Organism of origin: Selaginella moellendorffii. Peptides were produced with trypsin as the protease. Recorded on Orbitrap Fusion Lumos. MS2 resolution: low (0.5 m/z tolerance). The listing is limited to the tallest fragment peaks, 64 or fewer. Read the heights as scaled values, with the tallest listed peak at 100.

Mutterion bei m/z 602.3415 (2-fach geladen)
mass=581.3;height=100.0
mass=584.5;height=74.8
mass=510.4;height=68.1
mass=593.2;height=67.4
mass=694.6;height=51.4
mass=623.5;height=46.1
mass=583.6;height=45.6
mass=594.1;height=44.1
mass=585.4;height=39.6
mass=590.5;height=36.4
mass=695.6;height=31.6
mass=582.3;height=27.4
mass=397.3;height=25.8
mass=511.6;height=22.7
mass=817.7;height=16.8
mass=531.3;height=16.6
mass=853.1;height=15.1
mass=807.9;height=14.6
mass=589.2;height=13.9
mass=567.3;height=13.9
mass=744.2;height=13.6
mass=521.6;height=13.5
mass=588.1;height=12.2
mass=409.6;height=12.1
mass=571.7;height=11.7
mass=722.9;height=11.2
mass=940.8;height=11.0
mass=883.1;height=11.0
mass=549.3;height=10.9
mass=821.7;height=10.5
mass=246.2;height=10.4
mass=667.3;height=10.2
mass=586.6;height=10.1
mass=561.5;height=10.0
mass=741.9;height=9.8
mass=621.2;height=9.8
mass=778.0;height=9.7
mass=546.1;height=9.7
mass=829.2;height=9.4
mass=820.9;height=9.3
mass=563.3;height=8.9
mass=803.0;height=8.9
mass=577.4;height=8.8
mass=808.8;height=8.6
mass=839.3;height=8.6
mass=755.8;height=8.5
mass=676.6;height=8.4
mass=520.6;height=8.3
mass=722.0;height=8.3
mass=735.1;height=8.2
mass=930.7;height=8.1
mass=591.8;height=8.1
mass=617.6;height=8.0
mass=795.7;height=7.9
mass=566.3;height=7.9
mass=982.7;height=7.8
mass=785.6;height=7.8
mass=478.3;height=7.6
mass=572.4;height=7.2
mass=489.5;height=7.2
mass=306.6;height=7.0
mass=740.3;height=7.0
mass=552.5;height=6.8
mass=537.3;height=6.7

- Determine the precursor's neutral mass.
  By the relation M = (m/z − 1.00728) × 2, M is 1202.668 Da.

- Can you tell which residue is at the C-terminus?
  Arginine, symbol R.

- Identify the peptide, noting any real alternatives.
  {"(pyro)-QTLALLATYAR": "99%"}

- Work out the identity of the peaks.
  246.2	y2
581.3	y5
694.6	y6
397.3	b4
623.5	b6
795.7	b8
676.6	b7-H2O
510.4	y4 or b5
593.2	precursor-H2O²⁺
582.3	y5 13C

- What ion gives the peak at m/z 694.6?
  Assignment for m/z 694.6: y6, i.e. the last 6 residues (LATYAR), charge 1+.